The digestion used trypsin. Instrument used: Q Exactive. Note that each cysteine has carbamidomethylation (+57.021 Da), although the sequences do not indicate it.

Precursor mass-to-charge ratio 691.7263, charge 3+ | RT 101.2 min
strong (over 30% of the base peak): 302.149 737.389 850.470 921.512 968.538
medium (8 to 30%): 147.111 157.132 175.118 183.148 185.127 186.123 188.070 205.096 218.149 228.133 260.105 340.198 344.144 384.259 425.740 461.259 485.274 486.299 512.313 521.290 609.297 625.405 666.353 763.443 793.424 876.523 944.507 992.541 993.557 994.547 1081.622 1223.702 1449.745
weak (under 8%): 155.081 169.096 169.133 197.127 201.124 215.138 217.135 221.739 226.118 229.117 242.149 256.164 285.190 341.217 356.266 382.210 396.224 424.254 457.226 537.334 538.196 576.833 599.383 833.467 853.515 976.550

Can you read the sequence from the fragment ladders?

With m/z 691.7263 and charge 3+, the precursor has a neutral mass of 2072.157 Da.

For the y series, read from the C-terminus and start from water plus a proton (19.018):
y1 147.111: +128.093 = K
y2 218.149: +71.038 = A
y? 666.353: +448.204 = a gap (residues unknown)
y? 737.389: +71.036 = A
y? 850.470: +113.081 = L/I
y? 921.512: +71.042 = A
y? 992.541: +71.029 = A
What remains between the final y ion and the whole peptide (MH+)? 1080.62 = a gap (residues unknown)

b ions, from the N-terminus, starting at a proton (1.007):
b2 186.123: +185.116 = a gap that may be G + K (this step gives no order)
b3 285.190: +99.067 = V
b4 384.259: +99.069 = V
b5 512.313: +128.054 = Q
b6 625.405: +113.092 = L/I
b8 853.515: +228.110 = a gap that may be D + L/I, or E + V, or M + P (this step gives no order)
b9 968.538: +115.023 = D
b10 1081.622: +113.084 = L/I
b12 1223.702: +142.080 = perhaps A + A

Partial sequence: (185.116 Da)VVQL(228.110 Da)DLAALA(448.204 Da)AK. Read L as L or I.

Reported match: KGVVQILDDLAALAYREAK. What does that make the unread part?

KG weighs 185.116, for the gap of 185.116.
LD weighs 228.111, for the gap of 228.110.
YRE weighs 448.207, for the gap of 448.204.
The peptide's calculated mass is 2072.163 Da.

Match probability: 99%
Explained peaks: 968.538 = b9 | 737.389 = y6 | 921.512 = y8 | 850.470 = y7 | 992.541 = y9 | 625.405 = b6 | 666.353 = y5 | 1081.622 = b10 | 228.133 = internal-VQ | 384.259 = b4 | 218.149 = y2 | 186.123 = b2 | 157.132 = internal-LA-CO | 147.111 = y1 | 185.127 = internal-LA | 344.144 = internal-LDD | 512.313 = b5 | 425.740 = y7++ | 1223.702 = b12 | 461.259 = y8++ | 457.226 = internal-ILDD | 356.266 = a4 | 242.149 = internal-QI | 229.117 = internal-LD | 256.164 = internal-GVV | 169.096 = b2-NH3 | 341.217 = internal-VQI | 201.124 = y2-NH3 | 285.190 = b3 | 576.833 = b11++ | 853.515 = b8